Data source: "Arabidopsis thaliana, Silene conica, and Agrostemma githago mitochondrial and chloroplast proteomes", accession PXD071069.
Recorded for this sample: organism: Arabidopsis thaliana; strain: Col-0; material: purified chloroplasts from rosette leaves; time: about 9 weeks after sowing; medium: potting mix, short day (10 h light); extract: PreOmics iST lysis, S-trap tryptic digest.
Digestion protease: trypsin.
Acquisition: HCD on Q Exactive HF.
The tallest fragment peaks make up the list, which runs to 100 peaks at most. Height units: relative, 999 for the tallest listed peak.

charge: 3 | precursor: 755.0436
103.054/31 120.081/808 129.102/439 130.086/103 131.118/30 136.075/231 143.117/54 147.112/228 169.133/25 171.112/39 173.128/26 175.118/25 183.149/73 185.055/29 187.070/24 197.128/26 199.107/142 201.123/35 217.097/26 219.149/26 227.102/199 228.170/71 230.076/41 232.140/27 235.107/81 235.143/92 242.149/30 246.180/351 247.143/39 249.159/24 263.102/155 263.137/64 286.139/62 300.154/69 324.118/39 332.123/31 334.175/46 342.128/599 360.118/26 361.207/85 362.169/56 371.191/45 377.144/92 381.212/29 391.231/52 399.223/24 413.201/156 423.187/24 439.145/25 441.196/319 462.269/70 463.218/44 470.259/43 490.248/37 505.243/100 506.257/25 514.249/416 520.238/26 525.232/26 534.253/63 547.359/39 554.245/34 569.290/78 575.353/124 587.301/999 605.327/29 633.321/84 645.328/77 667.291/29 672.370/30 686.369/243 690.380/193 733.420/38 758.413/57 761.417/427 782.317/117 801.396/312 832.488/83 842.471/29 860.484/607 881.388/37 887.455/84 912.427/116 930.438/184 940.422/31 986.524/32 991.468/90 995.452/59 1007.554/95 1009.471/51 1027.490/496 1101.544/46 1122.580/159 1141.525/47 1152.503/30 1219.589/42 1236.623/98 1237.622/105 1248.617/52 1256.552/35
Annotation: 147.112 is y(1)+ +K, 246.180 is y(2)+ +V, 361.207 is y(3)+ +D, 490.248 is y(4)+ +E, 587.301 is y(5)+ +P, 686.369 is y(6)+ +V, 801.396 is y(7)+ +D, 930.438 is y(8)+ +E, 1027.490 is y(9)+ +P, 514.249 is y(9)++, 1141.525 is y(10)+ +N, 1256.552 is y(11)+ +D, 228.170 is b(2)+ +KV, 391.231 is b(3)+ +Y, 462.269 is b(4)+ +A, 575.353 is b(5)+ +L, 690.380 is b(6)+ +D, 761.417 is b(7)+ +A, 381.212 is b(7)++, 860.484 is b(8)+ +V, 1007.554 is b(9)+ +F, 1122.580 is b(10)+ +D, 1236.623 is b(11)+ +N, 1009.471 is b(18)++, 129.102 is y(1)-H2O+, 130.086 is y(1)-NH3+, 569.290 is y(5)-H2O+, 912.427 is y(8)-H2O+, 505.243 is y(9)-H2O++, 672.370 is b(6)-H2O+, 842.471 is b(8)-H2O+, 1219.589 is b(11)-NH3+, 547.359 is a(5)+, 733.420 is a(7)+, 832.488 is a(8)+, 143.117 is AV-CO internal, 169.133 is VP-CO internal, 171.112 is AV internal, 187.070 is DA internal, 197.128 is VP internal, 199.107 is PE-CO internal, 219.149 is VF-CO internal, 227.102 is PE internal, 230.076 is DN internal, 235.107 is YA internal, 235.143 is VY-CO internal, 247.143 is VF internal, 263.102 is FD internal, 263.137 is VY internal, 286.139 is DAV internal, 300.154 is ALD internal, 324.118 is PED-H2O internal, 334.175 is VYA internal, 342.128 is PED internal, 362.169 is VFD internal, 371.191 is ALDA internal, 377.144 is FDN internal, 399.223 is LDAV internal, 441.196 is PEDV internal, 463.218 is YALD internal, 667.291 is PEDVPE internal, 120.081 is immonium F, 136.075 is immonium Y, 1237.622 is b(11)+ M+1
Shortlist:
#1 KVYALDAVFDNPEDVPEDVK | 0.99
Mods: none; Monoisotopic mass: 2262.1056 Da; Share of listed intensity explained: 86%; Neutral mass: 2262.109 Da